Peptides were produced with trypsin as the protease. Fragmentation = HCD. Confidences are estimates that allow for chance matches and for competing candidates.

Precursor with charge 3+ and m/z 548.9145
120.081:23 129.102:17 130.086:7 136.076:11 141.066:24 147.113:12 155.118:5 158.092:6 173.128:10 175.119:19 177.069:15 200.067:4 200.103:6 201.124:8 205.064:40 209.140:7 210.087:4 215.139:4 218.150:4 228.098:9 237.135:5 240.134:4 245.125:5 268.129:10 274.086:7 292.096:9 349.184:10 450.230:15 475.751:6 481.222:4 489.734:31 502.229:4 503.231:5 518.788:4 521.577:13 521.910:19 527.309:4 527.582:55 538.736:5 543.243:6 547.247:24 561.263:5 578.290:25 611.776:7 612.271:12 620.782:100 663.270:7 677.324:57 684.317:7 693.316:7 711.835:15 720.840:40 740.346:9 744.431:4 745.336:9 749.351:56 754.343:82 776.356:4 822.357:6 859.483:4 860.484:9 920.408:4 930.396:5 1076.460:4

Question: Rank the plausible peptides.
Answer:
- M(ox)GSIFDREDQTSSR, 99%

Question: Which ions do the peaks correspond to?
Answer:
ion	m/z
y1	175.119
y3	349.184
y4	450.230
y5	578.290
y6	693.316
y7	822.357
y8^2	489.734
y9^2	547.247
y10^2	620.782
y11^2	677.324
y12^2	720.840
y13^2	749.351
b2	205.064
b3	292.096
y1-17	158.092
y2-17	245.125
y5-17	561.263
y8-17^2	481.222
y9-17	1076.460
y9-17^2	538.736
y10-18^2	611.776
y10-17^2	612.271
y12-18^2	711.835
y13-18^2	740.346
b2-64	141.066
b3-64	228.098
b3-18	274.086
a2	177.069
precursor-64^3	527.582
precursor-17^3	543.243
SI-28 internal	173.128
SI internal	201.124
imm. F	120.081

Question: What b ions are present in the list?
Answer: b2 and b3.

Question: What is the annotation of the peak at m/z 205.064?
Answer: Ion b2 is the peak at m/z 205.064: the first 2 residues (MG), charge 1+.

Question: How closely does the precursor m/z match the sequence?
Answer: The m/z calculates to 548.9143, so the error is +0.4 ppm.

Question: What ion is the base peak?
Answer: The peak at m/z 620.782 comes from y10^2, that is, the last 10 residues (FDREDQTSSR), charge 2+.